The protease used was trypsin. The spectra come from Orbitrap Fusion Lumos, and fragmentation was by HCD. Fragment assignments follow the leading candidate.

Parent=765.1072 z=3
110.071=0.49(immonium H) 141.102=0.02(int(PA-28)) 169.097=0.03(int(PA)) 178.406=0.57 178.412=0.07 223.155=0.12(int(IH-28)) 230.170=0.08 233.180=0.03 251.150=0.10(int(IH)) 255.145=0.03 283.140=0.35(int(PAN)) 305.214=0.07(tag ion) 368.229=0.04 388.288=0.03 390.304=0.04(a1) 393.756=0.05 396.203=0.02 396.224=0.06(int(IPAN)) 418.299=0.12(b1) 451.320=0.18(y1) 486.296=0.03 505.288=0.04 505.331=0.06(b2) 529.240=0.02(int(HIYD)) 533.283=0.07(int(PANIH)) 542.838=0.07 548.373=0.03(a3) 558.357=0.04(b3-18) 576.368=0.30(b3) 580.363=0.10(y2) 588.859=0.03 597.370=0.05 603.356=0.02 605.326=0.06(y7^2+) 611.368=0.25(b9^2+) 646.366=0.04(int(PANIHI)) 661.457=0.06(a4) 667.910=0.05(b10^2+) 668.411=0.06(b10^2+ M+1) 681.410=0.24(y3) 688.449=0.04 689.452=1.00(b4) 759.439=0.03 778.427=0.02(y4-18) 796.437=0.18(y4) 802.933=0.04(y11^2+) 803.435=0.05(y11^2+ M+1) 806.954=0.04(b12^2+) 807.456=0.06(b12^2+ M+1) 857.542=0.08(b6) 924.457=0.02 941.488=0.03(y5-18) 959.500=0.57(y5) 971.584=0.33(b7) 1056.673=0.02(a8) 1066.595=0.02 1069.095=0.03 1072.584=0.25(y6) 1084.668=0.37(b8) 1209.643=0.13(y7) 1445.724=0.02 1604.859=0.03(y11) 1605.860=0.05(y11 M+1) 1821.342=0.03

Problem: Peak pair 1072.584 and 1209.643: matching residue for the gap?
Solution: The gap comes to 137.059. The residue that fits is histidine (H), residue mass 137.059.

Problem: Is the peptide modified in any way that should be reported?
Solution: Affirmative: a TMTpro tag on the N-terminus and a TMTpro tag on K15.

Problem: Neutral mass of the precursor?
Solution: Mass (neutral) 2292.300 Da, computed as (m/z − 1.00728) × 3.

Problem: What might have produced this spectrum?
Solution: (+304.21)-ISAIPANIHIYDTEK(+304.21) (confidence 99%)